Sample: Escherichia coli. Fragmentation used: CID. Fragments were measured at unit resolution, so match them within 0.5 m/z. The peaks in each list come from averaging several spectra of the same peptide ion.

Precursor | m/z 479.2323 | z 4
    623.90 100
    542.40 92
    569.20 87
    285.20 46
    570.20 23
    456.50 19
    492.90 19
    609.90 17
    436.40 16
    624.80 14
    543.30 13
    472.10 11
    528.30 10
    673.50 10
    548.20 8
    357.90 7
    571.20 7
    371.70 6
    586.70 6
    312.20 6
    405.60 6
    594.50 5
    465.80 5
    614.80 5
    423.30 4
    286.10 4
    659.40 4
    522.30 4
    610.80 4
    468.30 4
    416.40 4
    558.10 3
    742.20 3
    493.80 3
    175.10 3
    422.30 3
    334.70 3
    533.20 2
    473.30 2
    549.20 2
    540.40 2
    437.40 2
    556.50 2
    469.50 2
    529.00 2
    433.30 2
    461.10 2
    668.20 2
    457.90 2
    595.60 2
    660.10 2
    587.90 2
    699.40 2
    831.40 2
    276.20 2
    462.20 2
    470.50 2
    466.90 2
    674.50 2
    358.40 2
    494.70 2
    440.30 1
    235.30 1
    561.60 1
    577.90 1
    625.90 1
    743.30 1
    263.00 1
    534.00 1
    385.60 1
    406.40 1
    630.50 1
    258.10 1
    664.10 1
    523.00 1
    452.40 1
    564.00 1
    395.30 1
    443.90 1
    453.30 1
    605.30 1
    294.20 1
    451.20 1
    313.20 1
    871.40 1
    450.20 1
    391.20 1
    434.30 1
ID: Q(-17.03)LAHDGHELVYVPC(+57.02)HR
Probability correct: 99%
PTMs: cyclisation to pyroglutamate on Q1 and carbamidomethylation on C14
Molecular formula: C84H124N26O24S
Calculated mass: 1912.9003 Da
Marked peaks:
  175.10 y1 +R
  312.20 y2 +H
  472.10 y3 +C(+57.02)
  569.20 y4 +P
  285.20 y4++
  334.70 y5++ +V
  465.80 y7++ +VY
  522.30 y8++ +L
  586.70 y9++ +E
  456.50 y11+++ +GH
  548.20 b5
  742.20 b7 +GH
  371.70 b7++
  436.40 b8++ +E
  492.90 b9++ +L
  542.40 b10++ +V
  623.90 b11++ +Y
  673.50 b12++ +V
  473.30 y3 13C
  549.20 b5 13C
  570.20 y4 13C
  743.30 b7 13C